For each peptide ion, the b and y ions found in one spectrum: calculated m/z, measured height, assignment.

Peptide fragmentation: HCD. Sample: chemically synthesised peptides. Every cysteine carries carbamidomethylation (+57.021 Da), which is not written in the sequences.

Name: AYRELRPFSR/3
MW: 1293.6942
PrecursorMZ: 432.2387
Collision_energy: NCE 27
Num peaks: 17
175.119 6 y1
235.108 2 b2
253.640 8 y4^2+
262.151 2 y2
331.690 2 y5^2+
388.232 100 y6^2+
391.209 6 b3
395.222 31 b6^2+
409.219 4 y3
443.748 2 b7^2+
452.754 9 y7^2+
506.272 42 y4
517.283 3 b8^2+
520.251 40 b4
530.804 1 y8^2+
560.799 9 b9^2+
633.336 4 b5

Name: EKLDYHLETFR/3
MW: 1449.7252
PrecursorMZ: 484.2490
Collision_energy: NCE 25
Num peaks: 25
175.119 6 y1
212.121 1 y3^2+
258.145 3 b2
322.187 3 y2
333.184 8 y5^2+
371.229 4 b3
393.693 10 b6^2+
401.714 39 y6^2+
423.235 19 y3
450.235 4 b7^2+
483.246 100 y7^2+
486.256 11 b4
514.756 1 b8^2+
540.759 38 y8^2+
552.278 32 y4
565.280 1 b9^2+
597.301 80 y9^2+
638.814 1 b10^2+
649.319 1 b5
661.349 3 y10^2+
665.362 30 y5
786.378 2 b6
802.421 3 y6
965.484 1 y7
1080.511 1 y8

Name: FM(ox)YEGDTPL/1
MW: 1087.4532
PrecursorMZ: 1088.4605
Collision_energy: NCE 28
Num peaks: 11
229.155 63 y2
295.111 100 b2
330.202 20 y3
458.174 67 b3
587.217 55 b4
631.293 9 y6
644.238 17 b5
759.265 39 b6
794.357 16 y7
860.313 76 b7
957.366 5 b8

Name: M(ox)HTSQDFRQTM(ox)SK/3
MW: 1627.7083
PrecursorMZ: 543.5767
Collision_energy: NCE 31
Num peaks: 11
147.113 12 y1
234.145 6 y2
285.102 24 b2
386.149 6 b3
457.232 100 y7^2+
510.222 4 b8^2+
622.290 13 y10^2+
672.814 50 y11^2+
698.293 7 b11^2+
716.267 19 b6
741.344 10 y12^2+

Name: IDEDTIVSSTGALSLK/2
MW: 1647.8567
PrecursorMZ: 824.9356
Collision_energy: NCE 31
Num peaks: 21
147.113 6 y1
229.118 22 b2
260.197 5 y2
347.229 17 y3
358.161 9 b3
460.313 10 y4
473.188 13 b4
531.350 5 y5
574.235 23 b5
588.372 11 y6
687.320 7 b6
689.419 11 y7
776.451 23 y8
786.388 1 b7
863.483 80 y9
962.552 100 y10
1075.636 23 y11
1176.683 11 y12
1291.710 6 y13
1420.753 2 y14
1535.780 2 y15

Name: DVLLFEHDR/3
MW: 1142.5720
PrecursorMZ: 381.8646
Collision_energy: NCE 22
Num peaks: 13
175.119 6 y1
214.106 2 y3^2+
215.103 25 b2
278.627 2 y4^2+
290.146 3 y2
328.187 4 b3
352.162 45 y5^2+
408.704 46 y6^2+
427.205 11 y3
465.246 100 y7^2+
556.247 20 y4
703.316 58 y5
816.400 7 y6

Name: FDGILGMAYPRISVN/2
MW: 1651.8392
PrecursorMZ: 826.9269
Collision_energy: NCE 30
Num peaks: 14
133.061 12 y1
263.103 21 b2
320.124 84 b3
433.208 29 b4
546.292 3 b5
603.314 3 b6
685.399 51 y6
734.354 3 b7
805.391 3 b8
848.462 34 y7
919.500 53 y8
1050.540 19 y9
1107.562 100 y10
1220.646 73 y11

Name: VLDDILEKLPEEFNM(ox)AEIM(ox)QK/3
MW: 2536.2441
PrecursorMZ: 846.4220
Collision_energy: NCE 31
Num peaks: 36
147.113 24 y1
213.160 100 b2
275.171 22 y2
328.187 43 b3
422.207 71 y3
441.707 8 y7^2+
443.214 99 b4
498.728 13 y8^2+
535.291 48 y4
556.298 42 b5
572.262 13 y9^2+
664.333 47 y5
669.382 16 b6
735.371 69 y6
749.831 42 y12^2+
798.424 15 b7
870.421 22 y14^2+
882.406 27 y7
901.948 5 b15^2+
926.519 11 b8
934.942 22 y15^2+
991.484 26 y16^2+
996.449 28 y8
1039.603 48 b9
1048.026 6 y17^2+
1058.530 11 b18^2+
1132.047 13 b19^2+
1143.517 19 y9
1163.053 29 y19^2+
1219.595 7 y20^2+
1265.699 5 b11
1272.560 7 y10
1394.741 8 b12
1401.603 6 y11
1498.655 48 y12
1611.739 5 y13